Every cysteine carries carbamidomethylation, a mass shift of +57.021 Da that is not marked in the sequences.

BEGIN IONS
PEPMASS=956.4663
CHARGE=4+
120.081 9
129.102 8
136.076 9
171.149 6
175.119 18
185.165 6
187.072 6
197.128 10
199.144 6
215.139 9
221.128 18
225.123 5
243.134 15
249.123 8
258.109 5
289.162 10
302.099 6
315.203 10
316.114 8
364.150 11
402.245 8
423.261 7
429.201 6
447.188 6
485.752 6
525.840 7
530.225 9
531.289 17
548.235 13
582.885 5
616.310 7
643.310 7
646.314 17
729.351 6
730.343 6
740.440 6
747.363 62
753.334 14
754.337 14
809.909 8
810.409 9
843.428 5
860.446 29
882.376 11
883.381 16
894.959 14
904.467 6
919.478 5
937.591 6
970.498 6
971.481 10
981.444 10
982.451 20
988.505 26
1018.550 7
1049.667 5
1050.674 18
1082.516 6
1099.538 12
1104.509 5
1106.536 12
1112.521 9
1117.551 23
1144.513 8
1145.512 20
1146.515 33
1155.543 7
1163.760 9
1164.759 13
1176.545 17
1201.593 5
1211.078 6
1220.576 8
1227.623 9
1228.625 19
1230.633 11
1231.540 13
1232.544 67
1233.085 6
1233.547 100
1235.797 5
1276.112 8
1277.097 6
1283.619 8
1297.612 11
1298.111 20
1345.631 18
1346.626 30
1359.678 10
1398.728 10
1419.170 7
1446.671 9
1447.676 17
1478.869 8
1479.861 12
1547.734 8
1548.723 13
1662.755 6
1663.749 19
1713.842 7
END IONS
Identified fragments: none
Candidate: not identified
Measured neutral mass: 3821.836 Da

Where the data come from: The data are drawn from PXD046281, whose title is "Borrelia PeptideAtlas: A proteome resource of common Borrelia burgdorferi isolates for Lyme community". The sample was taken from Borreliella burgdorferi. The sample: run type: fraction series; strain: B31-5A4; extract: total proteome, high pH reversed-phase fractionation; fraction: fraction 1.